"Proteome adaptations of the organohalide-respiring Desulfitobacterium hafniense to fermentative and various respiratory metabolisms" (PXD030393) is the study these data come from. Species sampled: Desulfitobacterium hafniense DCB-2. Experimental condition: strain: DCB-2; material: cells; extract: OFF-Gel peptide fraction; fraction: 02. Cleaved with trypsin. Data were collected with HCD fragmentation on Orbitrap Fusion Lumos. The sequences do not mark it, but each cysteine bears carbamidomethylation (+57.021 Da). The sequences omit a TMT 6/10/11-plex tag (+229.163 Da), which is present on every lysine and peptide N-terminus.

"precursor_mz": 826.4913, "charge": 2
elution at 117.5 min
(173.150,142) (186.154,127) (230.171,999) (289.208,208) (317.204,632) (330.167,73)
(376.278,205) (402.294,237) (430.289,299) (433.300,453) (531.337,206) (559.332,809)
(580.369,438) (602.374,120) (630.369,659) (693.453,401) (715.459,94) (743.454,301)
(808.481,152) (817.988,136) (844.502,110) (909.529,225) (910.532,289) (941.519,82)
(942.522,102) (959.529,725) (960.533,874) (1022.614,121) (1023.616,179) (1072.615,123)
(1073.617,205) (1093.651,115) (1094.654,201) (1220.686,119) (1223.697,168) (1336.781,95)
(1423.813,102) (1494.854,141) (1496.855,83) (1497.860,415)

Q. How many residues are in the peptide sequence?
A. The peptide has 11 residues.

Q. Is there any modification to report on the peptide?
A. No.

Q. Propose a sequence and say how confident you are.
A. SIEALTDIFGK (confidence 99%)

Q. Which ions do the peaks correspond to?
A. cleaved tag (230.171), a1 (289.208), b1 (317.204), int. LTD (330.167), y1 (376.278), a2 (402.294), b2 (430.289), y2 (433.300), a3 (531.337), b3 (559.332), y3 (580.369), a4 (602.374), b4 (630.369), y4 (693.453), a5 (715.459), b5 (743.454), y5 (808.481), b6 (844.502), y6 (909.529), b7-H2O (941.519), b7 (959.529), b7 isotope (960.533), y7 (1022.614), b8 (1072.615), y8 (1093.651)

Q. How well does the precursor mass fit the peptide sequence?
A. Calc. m/z 826.4872, error +5.0 ppm.